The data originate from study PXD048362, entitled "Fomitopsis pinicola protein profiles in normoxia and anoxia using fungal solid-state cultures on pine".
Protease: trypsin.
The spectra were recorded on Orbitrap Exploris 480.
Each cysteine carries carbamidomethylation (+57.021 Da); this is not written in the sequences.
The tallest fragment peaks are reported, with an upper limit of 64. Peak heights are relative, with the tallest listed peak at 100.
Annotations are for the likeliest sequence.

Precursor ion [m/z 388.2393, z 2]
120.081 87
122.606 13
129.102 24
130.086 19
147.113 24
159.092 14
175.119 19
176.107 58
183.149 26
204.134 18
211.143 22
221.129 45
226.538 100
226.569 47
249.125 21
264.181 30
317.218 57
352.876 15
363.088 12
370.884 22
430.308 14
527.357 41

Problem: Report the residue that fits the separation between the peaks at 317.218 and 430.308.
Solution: The gap comes to 113.090. The residue that fits is leucine or isoleucine (L/I), residue mass 113.084.

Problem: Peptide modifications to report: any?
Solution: None.

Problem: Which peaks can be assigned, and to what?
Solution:
147.113: y1 +K
204.134: y2 +G
317.218: y3 +L
430.308: y4 +I
527.357: y5 +P
264.181: y5^2
249.125: b2 +FT
129.102: y1-H2O
130.086: y1-NH3
221.129: a2
183.149: int(PI-CO)
211.143: int(PI)
120.081: imm. F

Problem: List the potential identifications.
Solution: FTPILGK (high)

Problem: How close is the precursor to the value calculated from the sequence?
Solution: A theoretical m/z of 388.2393 puts the error at +0.1 ppm.

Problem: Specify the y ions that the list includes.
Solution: y1, y2, y3, y4 and y5.

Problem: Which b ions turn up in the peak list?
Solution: b2.